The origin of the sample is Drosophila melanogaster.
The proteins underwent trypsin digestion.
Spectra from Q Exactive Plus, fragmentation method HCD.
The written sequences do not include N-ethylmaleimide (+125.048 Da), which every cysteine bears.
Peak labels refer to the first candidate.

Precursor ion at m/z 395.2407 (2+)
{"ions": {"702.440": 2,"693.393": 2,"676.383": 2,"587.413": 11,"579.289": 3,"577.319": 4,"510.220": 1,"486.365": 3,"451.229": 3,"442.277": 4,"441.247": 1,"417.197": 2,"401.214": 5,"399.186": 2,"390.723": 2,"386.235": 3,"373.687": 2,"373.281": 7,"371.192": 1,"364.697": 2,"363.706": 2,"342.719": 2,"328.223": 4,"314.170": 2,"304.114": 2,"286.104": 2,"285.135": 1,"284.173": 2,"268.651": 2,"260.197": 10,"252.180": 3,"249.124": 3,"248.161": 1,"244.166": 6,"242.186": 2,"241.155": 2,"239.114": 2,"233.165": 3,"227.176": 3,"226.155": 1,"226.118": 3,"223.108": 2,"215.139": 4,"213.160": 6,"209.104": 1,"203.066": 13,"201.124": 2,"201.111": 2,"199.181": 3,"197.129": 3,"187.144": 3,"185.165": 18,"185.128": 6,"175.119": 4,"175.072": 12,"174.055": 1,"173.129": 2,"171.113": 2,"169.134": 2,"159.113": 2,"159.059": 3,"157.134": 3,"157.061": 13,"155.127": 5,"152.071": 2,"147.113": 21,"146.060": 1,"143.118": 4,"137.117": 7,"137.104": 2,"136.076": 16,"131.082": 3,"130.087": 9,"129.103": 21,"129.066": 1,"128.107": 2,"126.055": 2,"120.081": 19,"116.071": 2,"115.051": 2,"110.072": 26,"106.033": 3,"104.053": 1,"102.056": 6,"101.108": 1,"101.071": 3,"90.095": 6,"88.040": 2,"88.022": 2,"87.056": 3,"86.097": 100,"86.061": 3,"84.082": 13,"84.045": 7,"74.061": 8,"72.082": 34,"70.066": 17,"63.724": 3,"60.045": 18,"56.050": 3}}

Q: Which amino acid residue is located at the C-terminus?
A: Lysine, K.

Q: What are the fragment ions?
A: y1 +K at 147.113, y2 +I at 260.197, y3 +I at 373.281, y4 +I at 486.365, y5 +T at 587.413, y6 +D at 702.440, b2 +SD at 203.066, b3 +T at 304.114, b4 +I at 417.197, y1-H2O at 129.103, y1-NH3 at 130.087, y2-H2O at 242.186, y6-H2O++ at 342.719, b3-H2O at 286.104, b4-H2O at 399.186, a1 at 60.045, a2 at 175.072, precursor-H2O++ at 386.235, internal TII at 328.223, imm(T) at 74.061, imm(K-NH3) at 84.082, imm(L/I) at 86.097, imm(D) at 88.040, imm(K) at 101.108

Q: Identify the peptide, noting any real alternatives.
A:
#1 SDTIIIK, probability 99%

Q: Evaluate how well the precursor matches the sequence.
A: The expected m/z is 395.2395, making the error +3.1 ppm.